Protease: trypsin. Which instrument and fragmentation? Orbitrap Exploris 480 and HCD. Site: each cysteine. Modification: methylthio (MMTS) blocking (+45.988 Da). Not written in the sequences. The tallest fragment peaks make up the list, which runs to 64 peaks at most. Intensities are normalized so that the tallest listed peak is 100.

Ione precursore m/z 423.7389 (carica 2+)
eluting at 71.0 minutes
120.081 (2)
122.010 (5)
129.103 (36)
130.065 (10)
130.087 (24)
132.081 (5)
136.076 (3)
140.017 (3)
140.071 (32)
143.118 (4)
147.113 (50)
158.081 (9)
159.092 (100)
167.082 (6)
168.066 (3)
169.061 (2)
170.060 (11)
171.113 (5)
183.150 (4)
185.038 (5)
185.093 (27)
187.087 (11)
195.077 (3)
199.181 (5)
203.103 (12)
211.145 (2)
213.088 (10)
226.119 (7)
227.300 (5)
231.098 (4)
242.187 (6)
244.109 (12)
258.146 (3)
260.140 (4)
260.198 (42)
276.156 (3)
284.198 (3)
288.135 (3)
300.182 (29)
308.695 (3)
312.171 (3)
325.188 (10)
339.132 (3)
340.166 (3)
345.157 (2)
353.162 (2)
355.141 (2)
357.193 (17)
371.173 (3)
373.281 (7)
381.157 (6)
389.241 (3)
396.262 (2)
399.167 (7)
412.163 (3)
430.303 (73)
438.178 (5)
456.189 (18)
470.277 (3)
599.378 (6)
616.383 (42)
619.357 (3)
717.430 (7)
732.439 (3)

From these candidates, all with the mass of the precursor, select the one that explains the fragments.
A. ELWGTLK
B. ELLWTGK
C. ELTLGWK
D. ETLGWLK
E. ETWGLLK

E - ETWGLLK.

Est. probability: 99%
Matched peaks:
| m/z | ion |
|---|---|
| 147.113 | y1 |
| 260.198 | y2 |
| 373.281 | y3 |
| 430.303 | y4 |
| 616.383 | y5 |
| 308.695 | y5^2 |
| 717.430 | y6 |
| 231.098 | b2 |
| 129.103 | y1-H2O |
| 130.087 | y1-NH3 |
| 242.187 | y2-H2O |
| 300.182 | y5-NH3^2 |
| 213.088 | b2-H2O |
| 399.167 | b3-H2O |
| 456.189 | b4-H2O |
| 203.103 | a2 |
| 143.118 | GL-CO internal |
| 171.113 | GL internal |
| 244.109 | WG internal |
| 260.140 | TW-CO internal |
| 284.198 | GLL internal |
| 288.135 | TW internal |
| 345.157 | TWG internal |
| 357.193 | WGL internal |
| 470.277 | WGLL internal |
| 159.092 | W immonium |